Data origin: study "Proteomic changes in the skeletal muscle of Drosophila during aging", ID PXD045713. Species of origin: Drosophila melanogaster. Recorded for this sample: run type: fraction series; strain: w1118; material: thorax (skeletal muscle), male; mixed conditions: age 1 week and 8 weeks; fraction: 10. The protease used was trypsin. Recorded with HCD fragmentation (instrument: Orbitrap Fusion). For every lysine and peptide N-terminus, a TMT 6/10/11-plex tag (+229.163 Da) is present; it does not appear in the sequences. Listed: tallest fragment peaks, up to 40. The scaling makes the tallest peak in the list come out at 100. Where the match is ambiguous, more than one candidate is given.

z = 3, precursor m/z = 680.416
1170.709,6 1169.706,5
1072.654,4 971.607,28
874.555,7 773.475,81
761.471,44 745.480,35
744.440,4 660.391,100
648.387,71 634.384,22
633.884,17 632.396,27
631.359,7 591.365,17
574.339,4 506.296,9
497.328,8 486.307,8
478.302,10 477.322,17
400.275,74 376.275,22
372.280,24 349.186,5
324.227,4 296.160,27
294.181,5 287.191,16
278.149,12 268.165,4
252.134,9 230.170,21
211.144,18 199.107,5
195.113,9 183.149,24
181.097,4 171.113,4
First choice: GIPYIPPTPIIGNTK (high, 99%)
Calculated mass: 2038.2232 Da
Share of listed intensity explained: 96%
Cleavages seen: 14 of 14
Protein: Cytochrome P450 6g1 (Cyp6g1, Q9V674)
Position in protein: 32-46
Residues whose order the peaks leave open: none
Peaks accounted for: 171.113 (IG internal), 181.097 (PT-H2O internal), 183.149 (IP-CO internal), 195.113 (PP internal), 199.107 (PT internal), 211.144 (IP internal), 230.170 (whole tag), 278.149 (PPT-H2O internal), 287.191 (b(1)), 296.160 (PPT internal), 324.227 (PII internal), 372.280 (a(2)), 376.275 (y(1)), 400.275 (b(2)), 477.322 (y(2)), 486.307 (y(7)++), 497.328 (b(3)), 506.296 (PPTPI internal), 574.339 (y(3)-NH3), 591.365 (y(3)), 631.359 (y(4)-NH3), 632.396 (a(4)), 633.884 (y(10)++), 634.384 (y(10)++ iso1), 648.387 (y(4)), 660.391 (b(4)), 744.440 (y(5)-NH3), 745.480 (a(5)), 761.471 (y(5)), 773.475 (b(5)), 874.555 (y(6)), 971.607 (y(7)), 1072.654 (y(8)), 1169.706 (y(9)), 1170.709 (y(9) iso1)